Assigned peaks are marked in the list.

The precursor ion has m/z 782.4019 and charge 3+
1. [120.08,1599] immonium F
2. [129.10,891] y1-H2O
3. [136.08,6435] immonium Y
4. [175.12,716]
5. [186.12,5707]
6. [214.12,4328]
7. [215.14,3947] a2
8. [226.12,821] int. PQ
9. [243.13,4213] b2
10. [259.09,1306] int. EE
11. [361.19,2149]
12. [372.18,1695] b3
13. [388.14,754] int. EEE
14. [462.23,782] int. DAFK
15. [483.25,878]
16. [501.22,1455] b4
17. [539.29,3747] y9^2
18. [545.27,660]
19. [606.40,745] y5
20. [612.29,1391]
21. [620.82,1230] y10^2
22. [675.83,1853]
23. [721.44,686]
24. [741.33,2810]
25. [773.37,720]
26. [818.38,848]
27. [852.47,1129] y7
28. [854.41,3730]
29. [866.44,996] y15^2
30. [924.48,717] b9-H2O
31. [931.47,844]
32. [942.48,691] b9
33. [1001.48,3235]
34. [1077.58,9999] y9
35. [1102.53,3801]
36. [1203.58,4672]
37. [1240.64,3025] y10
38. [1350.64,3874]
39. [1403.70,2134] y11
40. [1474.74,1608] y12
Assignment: IEEELGTVAYYPQMDAFKIK
P(correct): 99%
Chemical formula: C108H165N23O33S | Precursor mass error: +7.6 ppm | Matched intensity: 54% | Bonds covered: 10 of 19 | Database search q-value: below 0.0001 | Measured neutral mass: 2344.184 Da | Residues whose order the peaks leave open: I1-E2, G6-V8, P12-Q13, M14-D15, A16-K20

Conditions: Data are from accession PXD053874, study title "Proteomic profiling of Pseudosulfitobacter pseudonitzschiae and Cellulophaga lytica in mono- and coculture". Species in the dataset: Cellulophaga lytica and Pseudosulfitobacter pseudonitzschiae. Conditions of this sample: material: cells from agar colonies; medium: RMAR agar (1.2% agar). Digestion enzyme: trypsin. Fragmentation by HCD; spectra measured on Orbitrap Exploris 480.